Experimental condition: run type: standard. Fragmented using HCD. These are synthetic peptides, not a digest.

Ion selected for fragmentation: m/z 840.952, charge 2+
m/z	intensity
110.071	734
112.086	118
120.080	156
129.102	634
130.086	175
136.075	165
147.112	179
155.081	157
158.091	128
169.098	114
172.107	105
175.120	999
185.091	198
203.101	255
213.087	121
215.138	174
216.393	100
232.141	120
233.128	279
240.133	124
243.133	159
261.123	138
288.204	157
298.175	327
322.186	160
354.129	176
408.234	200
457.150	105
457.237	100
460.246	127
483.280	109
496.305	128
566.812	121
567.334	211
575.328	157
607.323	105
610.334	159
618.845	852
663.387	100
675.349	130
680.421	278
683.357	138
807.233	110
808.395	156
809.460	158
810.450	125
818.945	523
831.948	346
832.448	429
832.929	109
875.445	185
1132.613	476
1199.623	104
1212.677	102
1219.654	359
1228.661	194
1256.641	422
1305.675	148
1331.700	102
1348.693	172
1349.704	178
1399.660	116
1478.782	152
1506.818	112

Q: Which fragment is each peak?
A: 110.071 imm(H), 112.086 imm(R-17), 158.091 y1-17, 175.120 y1, 185.091 b2-18, 203.101 b2, 215.138 internal TI, 243.133 internal IE, 288.204 y2, 298.175 b3-18, 322.186 internal AHL, 408.234 y3-17, 483.280 y8(2+), 496.305 y4, 566.812 y10-17(2+), 567.334 y5, 575.328 y10(2+), 610.334 y11-17(2+), 618.845 y11(2+), 663.387 y6-17, 680.421 y6, 683.357 y12(2+), 809.460 y7, 831.948 p-18(2+), 832.448 p-17(2+), 1132.613 y10-17, 1219.654 y11-17, 1256.641 b12, 1348.693 y12-17, 1349.704 y12-17+i, 1478.782 y13, 1506.818 b14

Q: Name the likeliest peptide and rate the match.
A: TTIESPSRELAAHLR
Confidence in the match: very high, 99%

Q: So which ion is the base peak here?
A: mz=175.120; ion=y1; description=the last residue (R), charge 1+

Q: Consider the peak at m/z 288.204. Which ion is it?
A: Peak at m/z 288.204, assigned y2: the last 2 residues (LR), charge 1+.